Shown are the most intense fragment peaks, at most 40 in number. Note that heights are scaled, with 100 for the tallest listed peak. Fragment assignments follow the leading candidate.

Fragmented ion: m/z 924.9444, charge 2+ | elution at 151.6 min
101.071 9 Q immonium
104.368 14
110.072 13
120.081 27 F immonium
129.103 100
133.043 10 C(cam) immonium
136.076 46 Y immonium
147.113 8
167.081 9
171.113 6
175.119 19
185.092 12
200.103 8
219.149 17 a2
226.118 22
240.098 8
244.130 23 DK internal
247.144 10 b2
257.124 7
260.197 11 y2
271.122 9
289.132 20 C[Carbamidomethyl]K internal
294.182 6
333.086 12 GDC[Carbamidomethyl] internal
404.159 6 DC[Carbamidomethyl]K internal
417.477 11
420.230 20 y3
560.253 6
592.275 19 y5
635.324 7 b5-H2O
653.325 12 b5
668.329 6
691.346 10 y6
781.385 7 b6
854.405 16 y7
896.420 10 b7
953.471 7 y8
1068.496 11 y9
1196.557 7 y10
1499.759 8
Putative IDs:
#1 VFDKYQDVYVGDC[Carbamidomethyl]KL, probability 0.99
Formula: C84H125N19O26S
Precursor mass error: -1.2 ppm
Intensity explained: 54%
Cleavages seen: 9 of 14
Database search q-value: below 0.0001
From protein: Receptor family ligand-binding protein (L490_4244, A0ABR4RI99)
Location: 373-387
Taxon: Bordetella bronchiseptica
Order not fixed by the main ion series: V1-F2, D3-Y5, G11-D12, K14-L15

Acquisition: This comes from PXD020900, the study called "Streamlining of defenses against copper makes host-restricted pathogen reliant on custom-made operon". Source species: Bordetella bronchiseptica. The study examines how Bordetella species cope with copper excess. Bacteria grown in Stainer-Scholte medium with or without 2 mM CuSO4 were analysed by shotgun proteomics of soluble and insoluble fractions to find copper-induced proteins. Conditions of this sample: material: cells; medium: Stainer-Scholte medium. Digest: trypsin. Instrument: Q Exactive.